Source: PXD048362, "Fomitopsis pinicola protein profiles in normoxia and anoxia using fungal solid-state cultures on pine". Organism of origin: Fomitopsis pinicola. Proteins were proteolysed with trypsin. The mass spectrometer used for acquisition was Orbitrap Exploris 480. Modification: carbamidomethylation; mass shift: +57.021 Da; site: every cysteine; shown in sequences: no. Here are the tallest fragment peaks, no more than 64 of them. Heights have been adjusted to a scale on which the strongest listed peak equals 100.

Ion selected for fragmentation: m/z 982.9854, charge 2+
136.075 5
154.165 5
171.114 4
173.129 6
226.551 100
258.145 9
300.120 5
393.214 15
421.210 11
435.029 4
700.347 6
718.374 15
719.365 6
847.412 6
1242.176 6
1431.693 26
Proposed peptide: SLGYIPSDVWEPTGTNTK (0.90)
Modified residues: none
Elemental formula: C88H133N21O30
Monoisotopic mass: 1963.9527 Da
Explained intensity: 43%
Cleavages seen: 5 of 17
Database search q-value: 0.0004
Residues whose order the peaks leave open: S1-G3, P6-S7, D8-W10, E11-K18
Assignments: [(136.075, "Imm-Y"), (173.129, "a2"), (258.145, "b3"), (300.120, "internal PSD"), (393.214, "a4"), (421.210, "b4"), (718.374, "b7"), (847.412, "y8"), (1431.693, "y13")]